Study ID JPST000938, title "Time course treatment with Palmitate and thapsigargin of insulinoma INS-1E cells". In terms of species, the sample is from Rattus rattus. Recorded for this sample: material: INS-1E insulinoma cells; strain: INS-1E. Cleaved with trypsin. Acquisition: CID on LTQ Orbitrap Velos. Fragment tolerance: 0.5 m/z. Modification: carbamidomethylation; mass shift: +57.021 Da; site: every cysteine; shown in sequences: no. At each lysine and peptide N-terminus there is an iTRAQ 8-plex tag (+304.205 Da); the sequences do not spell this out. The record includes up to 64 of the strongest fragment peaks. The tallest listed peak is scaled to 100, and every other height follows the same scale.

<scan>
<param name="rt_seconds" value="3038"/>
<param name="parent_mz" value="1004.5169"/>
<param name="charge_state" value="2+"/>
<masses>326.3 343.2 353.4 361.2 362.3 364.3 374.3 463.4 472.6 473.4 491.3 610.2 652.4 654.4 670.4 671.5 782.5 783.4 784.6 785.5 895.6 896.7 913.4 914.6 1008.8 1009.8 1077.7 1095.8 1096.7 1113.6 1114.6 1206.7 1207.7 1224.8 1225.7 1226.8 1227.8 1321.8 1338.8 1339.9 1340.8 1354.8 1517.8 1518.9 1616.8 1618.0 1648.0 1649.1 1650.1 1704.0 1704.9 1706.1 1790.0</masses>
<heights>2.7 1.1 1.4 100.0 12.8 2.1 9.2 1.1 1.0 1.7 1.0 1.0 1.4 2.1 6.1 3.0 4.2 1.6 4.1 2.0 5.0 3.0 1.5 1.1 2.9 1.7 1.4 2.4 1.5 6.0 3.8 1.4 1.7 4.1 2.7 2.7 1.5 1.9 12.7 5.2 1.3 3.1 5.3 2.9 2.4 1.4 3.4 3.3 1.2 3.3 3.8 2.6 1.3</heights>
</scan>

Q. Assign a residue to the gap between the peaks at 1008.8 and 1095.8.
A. The residue matching the gap of 87.0 is serine (S), residue mass 87.0.

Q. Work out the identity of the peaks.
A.
m/z 361.2: y3
m/z 670.4: y6
m/z 784.6: y7
m/z 1113.6: y10
m/z 1354.8: y12
m/z 1517.8: y13
m/z 1616.8: y14
m/z 654.4: b3
m/z 782.5: b4
m/z 1008.8: b6
m/z 1095.8: b7
m/z 1224.8: b8
m/z 1338.8: b9
m/z 1648.0: b12
m/z 1704.9: b13
m/z 364.3: a1
m/z 362.3: y3+i
m/z 671.5: y6+i
m/z 783.4: b4+i
m/z 785.5: y7+i
m/z 1009.8: b6+i
m/z 1114.6: y10+i
m/z 1225.7: b8+i
m/z 1339.9: b9+i
m/z 1518.9: y13+i
m/z 1618.0: y14+i
m/z 1649.1: b12+i
m/z 1706.1: b13+i

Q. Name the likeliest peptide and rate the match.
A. SVYQLLSENPPDGER
Confidence in the match: high

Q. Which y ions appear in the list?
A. y3, y6, y7, y10, y12, y13 and y14.

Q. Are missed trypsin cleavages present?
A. No, none.

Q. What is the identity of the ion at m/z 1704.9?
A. m/z 1704.9 is b13: the first 13 residues (SVYQLLSENPPDG), charge 1+.

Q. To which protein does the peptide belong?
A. THO complex subunit 1 (Thoc1, A0ABK0LAE4, Rattus norvegicus), residues 377 to 391.